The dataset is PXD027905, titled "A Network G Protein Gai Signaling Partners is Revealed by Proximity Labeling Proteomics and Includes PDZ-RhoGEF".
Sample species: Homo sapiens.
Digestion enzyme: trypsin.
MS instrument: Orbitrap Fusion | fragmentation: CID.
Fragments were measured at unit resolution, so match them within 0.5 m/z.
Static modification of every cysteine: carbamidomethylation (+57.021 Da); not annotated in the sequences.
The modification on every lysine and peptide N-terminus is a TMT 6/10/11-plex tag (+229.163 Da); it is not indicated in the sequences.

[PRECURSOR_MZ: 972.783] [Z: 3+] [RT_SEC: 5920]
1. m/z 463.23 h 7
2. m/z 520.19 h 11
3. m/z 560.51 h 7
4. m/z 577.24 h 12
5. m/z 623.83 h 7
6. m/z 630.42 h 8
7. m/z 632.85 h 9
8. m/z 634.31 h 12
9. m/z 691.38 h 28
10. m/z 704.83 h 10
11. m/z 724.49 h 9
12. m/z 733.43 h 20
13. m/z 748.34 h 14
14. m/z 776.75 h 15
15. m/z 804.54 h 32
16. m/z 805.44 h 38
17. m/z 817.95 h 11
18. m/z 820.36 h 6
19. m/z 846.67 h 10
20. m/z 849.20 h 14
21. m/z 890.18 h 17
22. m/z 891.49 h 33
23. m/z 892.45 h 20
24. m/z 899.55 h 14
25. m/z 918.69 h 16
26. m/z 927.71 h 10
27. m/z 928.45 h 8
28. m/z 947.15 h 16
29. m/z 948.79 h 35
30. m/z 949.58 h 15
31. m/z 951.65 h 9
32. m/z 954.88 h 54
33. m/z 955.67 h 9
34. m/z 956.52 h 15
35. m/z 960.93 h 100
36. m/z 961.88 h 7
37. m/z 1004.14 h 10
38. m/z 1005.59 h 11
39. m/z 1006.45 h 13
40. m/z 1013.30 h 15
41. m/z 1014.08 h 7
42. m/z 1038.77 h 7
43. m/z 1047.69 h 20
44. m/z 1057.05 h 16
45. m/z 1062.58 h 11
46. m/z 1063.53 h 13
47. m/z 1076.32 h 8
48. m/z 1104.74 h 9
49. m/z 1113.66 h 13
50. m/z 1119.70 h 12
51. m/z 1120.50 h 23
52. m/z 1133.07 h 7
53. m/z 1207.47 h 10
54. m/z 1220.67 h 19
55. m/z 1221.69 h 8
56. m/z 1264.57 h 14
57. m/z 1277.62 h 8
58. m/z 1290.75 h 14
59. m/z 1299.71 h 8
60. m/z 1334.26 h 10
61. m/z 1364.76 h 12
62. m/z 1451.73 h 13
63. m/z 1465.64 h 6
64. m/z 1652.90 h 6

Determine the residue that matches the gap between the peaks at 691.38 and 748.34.
The spacing comes out at 56.96. That corresponds to glycine (G), residue mass 57.02.

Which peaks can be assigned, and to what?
{"y5+": 463.23, "y6+": 520.19, "y7+": 577.24, "y8+": 634.31, "y9+": 691.38, "y10+": 748.34, "y11+": 805.44, "y12+": 892.45, "y14+": 1006.45, "y15+": 1063.53, "y16+": 1120.50, "y17+": 1207.47, "y18+": 1264.57, "y18++": 632.85, "y20++": 704.83, "y21+": 1465.64, "y21++": 733.43, "y22++": 776.75, "y23++": 820.36, "y24++": 849.20, "y25++": 899.55, "b6+": 804.54, "b7+": 891.49, "b9+": 1005.59, "b10+": 1062.58, "b11+": 1119.70, "b12+": 1220.67, "b13+": 1277.62, "b14+": 1364.76, "b15+": 1451.73, "b18+": 1652.90, "b21++": 927.71, "b33++": 1299.71, "y18-H2O++": 623.83, "y21-H2O++": 724.49, "b18-H2O++": 817.95, "b19-H2O++": 846.67, "b21-H2O++": 918.69, "b22-H2O++": 947.15, "b24-H2O++": 1004.14, "b25-H2O++": 1047.69, "b28-H2O++": 1133.07, "b33-H2O++": 1290.75, "b34-H2O++": 1334.26, "b24++ or y29++": 1013.30, "b27-H2O++ or y31-H2O++": 1104.74, "y31++ or b27++": 1113.66, "b12+ 13C": 1221.69}

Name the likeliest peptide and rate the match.
IGSGFLSGGGGTGSSGGSGSGGGGSGGGGGGGSSGR (99%)

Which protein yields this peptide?
Zinc finger protein 281 (ZNF281, Q9Y2X9), residues 3 to 38.

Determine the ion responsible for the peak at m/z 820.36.
The annotation at m/z 820.36 is y23++, which stands for the last 23 residues (SSGGSGSGGGGSGGGGGGGSSGR), charge 2+.

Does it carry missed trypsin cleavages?
No, none.